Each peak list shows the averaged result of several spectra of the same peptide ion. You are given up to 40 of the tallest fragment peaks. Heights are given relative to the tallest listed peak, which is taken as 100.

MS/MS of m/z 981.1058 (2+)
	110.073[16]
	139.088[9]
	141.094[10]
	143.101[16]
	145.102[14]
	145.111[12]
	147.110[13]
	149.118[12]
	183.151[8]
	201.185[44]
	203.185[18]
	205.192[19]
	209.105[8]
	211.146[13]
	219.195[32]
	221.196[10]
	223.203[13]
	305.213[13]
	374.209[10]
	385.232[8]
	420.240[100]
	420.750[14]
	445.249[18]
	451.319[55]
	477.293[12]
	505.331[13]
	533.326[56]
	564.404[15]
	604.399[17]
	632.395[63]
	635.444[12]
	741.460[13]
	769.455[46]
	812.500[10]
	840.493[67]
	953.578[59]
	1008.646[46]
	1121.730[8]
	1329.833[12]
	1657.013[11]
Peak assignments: 110.07 Imm-H, 183.15 IP-CO internal, 209.11 HA internal, 211.15 IP internal, 305.21 intact tag, 374.21 PLY internal, 420.24 b1, 445.25 PLYA internal, 451.32 y1, 477.29 b6²⁺, 505.33 a2, 533.33 b2, 564.40 y2, 604.40 a3, 632.40 b3, 635.44 y3, 741.46 a4, 769.46 b4, 812.50 a5, 840.49 b5, 953.58 b6, 1008.65 y6, 1121.73 y7, 1329.83 y9
Interpretation: [iTRAQ8plex]-DLVHAIPLYAIK[iTRAQ8plex], 99%
Modifications: an iTRAQ 8-plex tag on the N-terminus and an iTRAQ 8-plex tag on K12
Calculated monoisotopic mass: 1960.1971 Da
Bond coverage: 9 of 11
Taxon: Escherichia coli
Order not fixed by the main ion series: P7-Y9

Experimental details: Sampled organism(s): Escherichia coli. Note that fragmentation was by HCD.